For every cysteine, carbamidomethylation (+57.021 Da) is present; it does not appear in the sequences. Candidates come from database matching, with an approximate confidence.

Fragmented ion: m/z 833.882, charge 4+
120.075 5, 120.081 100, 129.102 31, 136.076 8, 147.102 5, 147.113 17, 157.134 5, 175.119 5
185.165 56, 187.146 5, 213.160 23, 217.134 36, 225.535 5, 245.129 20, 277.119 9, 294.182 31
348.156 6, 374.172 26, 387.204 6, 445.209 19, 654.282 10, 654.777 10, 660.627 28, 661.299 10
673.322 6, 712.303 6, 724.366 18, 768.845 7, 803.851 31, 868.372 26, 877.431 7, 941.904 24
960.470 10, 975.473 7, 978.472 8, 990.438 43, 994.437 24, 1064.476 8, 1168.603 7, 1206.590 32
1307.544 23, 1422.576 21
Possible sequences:
- LVDEKYETIDFPFEAIDGCDHNGPFEFK: 0.99
Modifications: only the fixed ones
Elemental formula: C152H214N34O49S
Monoisotopic mass: 3331.5020 Da
Source protein: Methyltransferase type 11 domain-containing protein (LOC101256176, A0A3Q7G067)
Location: 169-196
Taxon: Solanum lycopersicum
Labelled peaks: imm F at 120.081, y1-H2O at 129.102, imm Y at 136.076, y1 at 147.113, a2 at 185.165, b2 at 213.160, FP-CO internal at 217.134, FP internal at 245.129, FE internal at 277.119, y2 at 294.182, FEA internal at 348.156, PFE internal at 374.172, PFEA internal at 445.209, y11 2+ at 654.282, y17 3+ at 660.627, PFEAID internal at 673.322, y6 at 724.366, y14 2+ at 803.851, y15 2+ at 868.372, b7 at 877.431, y16 2+ at 941.904, b8-H2O at 960.470, y8 at 975.473, b8 at 978.472, y17 2+ at 990.438, b10 at 1206.590, y11 at 1307.544, y12 at 1422.576

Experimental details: The sample was sourced from Solanum lycopersicum. Experimental condition: strain: Micro-Tom; material: stamens from 10 mm floral buds. Enzymatic digestion was performed using trypsin. Run on Q Exactive.